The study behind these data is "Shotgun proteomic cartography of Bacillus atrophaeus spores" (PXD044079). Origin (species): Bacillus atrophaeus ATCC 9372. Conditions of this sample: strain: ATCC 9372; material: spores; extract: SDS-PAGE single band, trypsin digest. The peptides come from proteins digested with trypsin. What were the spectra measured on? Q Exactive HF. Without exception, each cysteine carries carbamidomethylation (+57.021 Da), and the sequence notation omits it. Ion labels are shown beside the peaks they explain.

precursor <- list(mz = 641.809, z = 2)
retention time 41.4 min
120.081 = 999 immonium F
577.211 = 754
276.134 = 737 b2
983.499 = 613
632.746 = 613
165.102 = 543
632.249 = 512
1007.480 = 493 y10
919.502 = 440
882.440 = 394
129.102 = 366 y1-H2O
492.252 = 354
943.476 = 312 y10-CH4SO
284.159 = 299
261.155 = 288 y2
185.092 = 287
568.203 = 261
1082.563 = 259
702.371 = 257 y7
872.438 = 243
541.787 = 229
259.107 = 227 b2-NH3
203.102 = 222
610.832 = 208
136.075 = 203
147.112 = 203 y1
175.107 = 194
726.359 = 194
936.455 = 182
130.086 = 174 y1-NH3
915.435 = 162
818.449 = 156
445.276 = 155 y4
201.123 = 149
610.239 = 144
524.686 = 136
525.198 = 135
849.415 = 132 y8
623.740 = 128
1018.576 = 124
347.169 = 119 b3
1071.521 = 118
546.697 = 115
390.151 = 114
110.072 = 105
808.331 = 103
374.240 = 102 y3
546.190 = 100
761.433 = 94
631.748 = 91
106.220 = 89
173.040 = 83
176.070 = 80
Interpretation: FQASM[+15.9949]GAEAINK - confident, 99%
Theoretical neutral mass: 1281.6023 Da
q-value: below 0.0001
Order not fixed by the main ion series: F1-Q2, G6-E8